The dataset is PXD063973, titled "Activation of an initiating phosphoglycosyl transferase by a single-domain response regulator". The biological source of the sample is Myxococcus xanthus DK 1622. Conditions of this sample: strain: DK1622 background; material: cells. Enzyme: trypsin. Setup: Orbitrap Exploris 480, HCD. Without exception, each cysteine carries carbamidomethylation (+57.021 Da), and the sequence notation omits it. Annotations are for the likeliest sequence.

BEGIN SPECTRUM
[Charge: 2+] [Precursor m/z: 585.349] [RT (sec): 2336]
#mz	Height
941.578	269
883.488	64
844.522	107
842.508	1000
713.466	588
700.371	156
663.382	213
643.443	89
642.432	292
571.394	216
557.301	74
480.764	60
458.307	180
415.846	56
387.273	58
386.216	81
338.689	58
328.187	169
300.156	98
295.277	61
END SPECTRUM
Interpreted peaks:
ion	m/z
y3	387.27
y4	458.31
y5	571.39
y6	642.43
y7	713.47
y8	842.51
y9	941.58
b3	328.19
internal-VEA	300.16
Leading candidate: DLVEAAIALVR
ID confidence: 0.99
Also possible: n/a
Molecular formula: C52H92N14O16
Bonds covered: 7 of 10
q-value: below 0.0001
Measured neutral mass: 1168.683 Da
Residues whose order the peaks leave open: D1-L2, L9-R11